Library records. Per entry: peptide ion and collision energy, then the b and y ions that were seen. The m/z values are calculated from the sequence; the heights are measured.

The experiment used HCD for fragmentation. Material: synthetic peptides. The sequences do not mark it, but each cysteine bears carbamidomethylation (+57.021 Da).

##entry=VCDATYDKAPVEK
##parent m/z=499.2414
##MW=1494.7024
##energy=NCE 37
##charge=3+
#mz,Relative intensity,assignment
147.113,310,y(1)
236.642,20,y(4)^2
260.106,130,b(2)
276.155,360,y(2)
336.208,30,y(6)^2
375.133,70,b(3)
375.224,90,y(3)
393.721,30,y(7)^2
446.170,20,b(4)
472.277,999,y(4)
475.253,110,y(8)^2
525.777,130,y(9)^2
543.314,350,y(5)
561.295,120,y(10)^2
618.809,90,y(11)^2
671.409,200,y(6)
698.824,90,y(12)^2
786.436,250,y(7)
949.499,180,y(8)
1050.547,110,y(9)
1121.584,60,y(10)
1236.611,20,y(11)

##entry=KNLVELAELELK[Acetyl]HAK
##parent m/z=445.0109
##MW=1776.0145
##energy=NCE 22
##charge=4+
#mz,Relative intensity,assignment
147.113,10,y(1)
218.150,20,y(2)
228.152,20,b(4)^2
292.674,60,b(5)^2
319.703,10,y(5)^2
349.216,40,b(6)^2
355.209,60,y(3)
356.229,260,b(3)
360.873,110,y(9)^3
384.224,50,y(6)^2
384.734,40,b(7)^2
398.568,120,y(10)^3
440.766,300,y(7)^2
455.298,280,b(4)
505.287,490,y(8)^2
505.798,160,b(9)^2
525.314,50,y(4)
540.806,999,y(9)^2
584.340,569,b(5)
597.348,569,y(10)^2
638.398,80,y(5)
661.869,280,y(11)^2
697.424,210,b(6)
767.441,100,y(6)
768.461,70,b(7)
880.525,70,y(7)

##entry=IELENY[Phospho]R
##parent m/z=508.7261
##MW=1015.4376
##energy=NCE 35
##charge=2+
#mz,Relative intensity,assignment
175.119,150,y(1)
243.134,480,b(2)
356.218,20,b(3)
418.149,100,y(2)
532.192,380,y(3)
661.234,200,y(4)
774.318,999,y(5)
903.361,290,y(6)

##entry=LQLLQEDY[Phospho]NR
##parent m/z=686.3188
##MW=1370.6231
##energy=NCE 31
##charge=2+
#mz,Relative intensity,assignment
175.119,60,y(1)
242.150,999,b(2)
289.162,30,y(2)
355.234,509,b(3)
452.663,40,y(6)^2
468.318,50,b(4)
509.206,30,y(7)^2
532.192,120,y(3)
565.748,20,y(8)^2
647.219,190,y(4)
776.261,200,y(5)
904.320,100,y(6)
1017.404,539,y(7)
1130.488,659,y(8)

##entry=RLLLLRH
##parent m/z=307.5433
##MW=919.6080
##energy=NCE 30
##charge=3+
#mz,Relative intensity,assignment
156.077,440,y(1)
213.135,50,y(3)^2
269.677,50,y(4)^2
270.192,999,b(2)
312.178,310,y(2)
383.277,929,b(3)
425.262,759,y(3)
496.361,160,b(4)
538.346,270,y(4)
609.445,40,b(5)
651.430,20,y(5)
764.514,10,y(6)

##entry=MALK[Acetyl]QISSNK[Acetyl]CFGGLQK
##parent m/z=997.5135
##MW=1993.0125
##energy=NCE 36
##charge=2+
#mz,Relative intensity,assignment
147.113,190,y(1)
203.085,979,b(2)
275.171,240,y(2)
316.169,450,b(3)
445.277,160,y(4)
486.274,480,b(4)
502.298,999,y(5)
614.333,120,b(5)
649.367,759,y(6)
809.397,669,y(7)
979.503,230,y(8)
1093.546,260,y(9)
1180.578,430,y(10)
1267.610,939,y(11)
1380.694,390,y(12)

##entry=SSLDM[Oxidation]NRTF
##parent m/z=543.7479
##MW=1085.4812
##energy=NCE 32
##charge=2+
#mz,Relative intensity,assignment
166.086,80,y(1)
175.071,240,b(2)
267.134,70,y(2)
288.155,10,b(3)
342.660,20,y(5)^2
400.174,50,y(6)^2
403.182,40,b(4)
423.235,80,y(3)
456.716,130,y(7)^2
500.232,20,y(8)^2
537.278,250,y(4)
684.313,360,y(5)
799.340,999,y(6)
820.362,30,b(7)
912.424,290,y(7)
921.409,20,b(8)
999.456,30,y(8)

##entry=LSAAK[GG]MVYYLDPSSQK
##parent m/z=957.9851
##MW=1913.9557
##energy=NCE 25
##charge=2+
#mz,Relative intensity,assignment
147.113,40,y(1)
343.198,90,b(4)
362.203,70,y(3)
449.235,50,y(4)
546.288,999,y(5)
585.336,420,b(5)
661.315,390,y(6)
716.376,330,b(6)
774.399,240,y(7)
786.890,220,y(12)^2
815.444,579,b(7)
822.409,200,y(13)^2
857.927,190,y(14)^2
901.443,200,y(15)^2
937.463,619,y(8)
978.508,370,b(8)
1100.526,969,y(9)
1141.571,220,b(9)
1199.594,589,y(10)
1254.655,260,b(10)
1330.635,759,y(11)
1369.682,390,b(11)
1553.767,70,b(13)
1572.773,100,y(12)